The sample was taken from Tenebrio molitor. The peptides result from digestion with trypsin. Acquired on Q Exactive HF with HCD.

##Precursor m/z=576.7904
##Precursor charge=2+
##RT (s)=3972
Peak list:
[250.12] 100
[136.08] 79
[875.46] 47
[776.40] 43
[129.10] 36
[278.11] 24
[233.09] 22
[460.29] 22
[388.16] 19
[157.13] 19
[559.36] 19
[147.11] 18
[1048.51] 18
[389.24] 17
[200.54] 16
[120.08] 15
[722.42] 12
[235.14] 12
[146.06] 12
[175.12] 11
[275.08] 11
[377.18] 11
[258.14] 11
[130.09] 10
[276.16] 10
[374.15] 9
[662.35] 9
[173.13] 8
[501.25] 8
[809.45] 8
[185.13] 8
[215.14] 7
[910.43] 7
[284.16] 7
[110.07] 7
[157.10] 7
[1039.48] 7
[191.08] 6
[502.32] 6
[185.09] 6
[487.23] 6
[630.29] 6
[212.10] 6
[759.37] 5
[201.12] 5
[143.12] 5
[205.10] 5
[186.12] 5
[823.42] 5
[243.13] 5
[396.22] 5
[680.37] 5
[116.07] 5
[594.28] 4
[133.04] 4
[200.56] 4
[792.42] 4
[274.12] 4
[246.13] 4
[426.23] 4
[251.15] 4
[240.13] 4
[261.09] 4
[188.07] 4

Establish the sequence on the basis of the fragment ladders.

The precursor is at m/z 576.7904, its charge is 2+, and its neutral mass is 1151.566 Da.

y-ion ladder, read starting at the C-terminus, from H2O plus a proton (19.018):
y1 147.11: +128.09 = K
y2 276.16: +129.05 = E
y3 389.24: +113.08 = L/I
y4 502.32: +113.08 = L/I
y5 662.35: +160.03 = C(+57.02)
y6 776.40: +114.05 = N
y7 875.46: +99.06 = V
Final y -> MH+: 277.11 = a gap consistent with N + Y

Here is the b series, read from the N-terminus and starting from a proton (1.007):
b2 278.11: +277.10 = a gap consistent with N + Y
b3 377.18: +99.07 = V

From these steps alone: [277.10 Da]VNC(+57.02)LLEK. I and L are not distinguished.

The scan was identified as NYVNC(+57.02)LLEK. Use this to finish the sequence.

NY weighs 277.106, for the gap of 277.10.
The peptide's calculated mass is 1151.564 Da.

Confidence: 99%
Assigned peaks:
129.10  y1-H2O
130.09  y1-NH3
133.04  C(cam) immonium
136.08  Y immonium
147.11  y1
215.14  LE-CO internal
243.13  LE internal
246.13  C(+57.02)L-CO internal
250.12  a2
258.14  y2-H2O
261.09  b2-NH3
274.12  C(+57.02)L internal
275.08  NC(+57.02) internal
276.16  y2
278.11  b2
374.15  VNC(+57.02) internal
377.18  b3
388.16  NC(+57.02)L internal
389.24  y3
487.23  VNC(+57.02)L internal
501.25  NC(+57.02)LL internal
502.32  y4
662.35  y5
759.37  y6-NH3
776.40  y6
875.46  y7
Another precursor seems to contribute: TKHLLDDPSYVATLR, charge 3, m/z 576.98; its peaks: y1 175.12, y4 460.29, y5 559.36, y6 722.42, y7 809.45